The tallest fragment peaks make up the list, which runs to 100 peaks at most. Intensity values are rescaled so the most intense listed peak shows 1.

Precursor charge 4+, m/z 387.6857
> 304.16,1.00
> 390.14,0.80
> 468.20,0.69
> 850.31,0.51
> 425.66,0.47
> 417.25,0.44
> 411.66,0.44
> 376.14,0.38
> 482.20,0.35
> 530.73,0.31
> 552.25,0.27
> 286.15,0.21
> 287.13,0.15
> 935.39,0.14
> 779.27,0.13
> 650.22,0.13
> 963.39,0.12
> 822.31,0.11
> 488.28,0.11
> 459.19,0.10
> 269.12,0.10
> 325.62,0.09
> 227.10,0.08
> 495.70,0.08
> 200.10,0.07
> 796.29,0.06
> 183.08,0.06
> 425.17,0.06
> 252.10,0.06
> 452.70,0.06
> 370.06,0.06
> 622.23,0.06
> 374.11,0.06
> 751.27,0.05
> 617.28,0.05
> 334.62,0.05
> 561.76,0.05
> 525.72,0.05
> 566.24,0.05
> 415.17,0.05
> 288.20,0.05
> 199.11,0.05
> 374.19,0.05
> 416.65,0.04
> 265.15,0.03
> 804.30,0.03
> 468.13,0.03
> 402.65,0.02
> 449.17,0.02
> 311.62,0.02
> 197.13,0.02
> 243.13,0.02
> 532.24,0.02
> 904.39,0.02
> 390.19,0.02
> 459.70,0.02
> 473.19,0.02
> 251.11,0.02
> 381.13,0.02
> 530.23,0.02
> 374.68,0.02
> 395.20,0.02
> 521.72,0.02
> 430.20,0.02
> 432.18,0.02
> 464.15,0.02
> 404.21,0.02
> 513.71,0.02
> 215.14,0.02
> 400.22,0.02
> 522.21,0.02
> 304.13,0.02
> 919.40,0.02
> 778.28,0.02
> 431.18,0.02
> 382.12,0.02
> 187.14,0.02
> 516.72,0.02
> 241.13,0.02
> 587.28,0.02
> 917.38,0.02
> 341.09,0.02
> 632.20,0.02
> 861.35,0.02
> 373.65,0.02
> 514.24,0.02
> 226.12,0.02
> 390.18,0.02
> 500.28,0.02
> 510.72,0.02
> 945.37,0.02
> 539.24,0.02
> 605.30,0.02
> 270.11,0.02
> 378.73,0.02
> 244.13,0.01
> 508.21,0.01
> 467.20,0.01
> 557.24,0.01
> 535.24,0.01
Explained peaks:
mz,ion
304.16,y2
417.25,y3
488.28,y4
200.10,b2
464.15,b4
650.22,b5
779.27,b6
850.31,b7
963.39,b8
286.15,y2-H2O
287.13,y2-NH3
400.22,y3-NH3
617.28,y10-H2O++
183.08,b2-NH3
622.23,a5
751.27,a6
822.31,a7
935.39,a8
First choice: AQPEWEALPAIER + a calcium ion in place of two protons (+37.947 Da) (site open)
Confidence: good, 90%
Alternatives: n/a
Neutral mass: 1546.714 Da

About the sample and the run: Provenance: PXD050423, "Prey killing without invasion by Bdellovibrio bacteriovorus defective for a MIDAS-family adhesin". Experimental condition: organism: Escherichia coli prey with Bdellovibrio bacteriovorus predator; strain: B. bacteriovorus HD100 Δbd0875 on E. coli S17-1; material: empty bdelloplasts enriched by Percoll gradient; genotype: predator deletion of bd0875 (MIDAS adhesin). enzyme=trypsin. For these measurements the instrument was Q Exactive and fragmentation was done by HCD.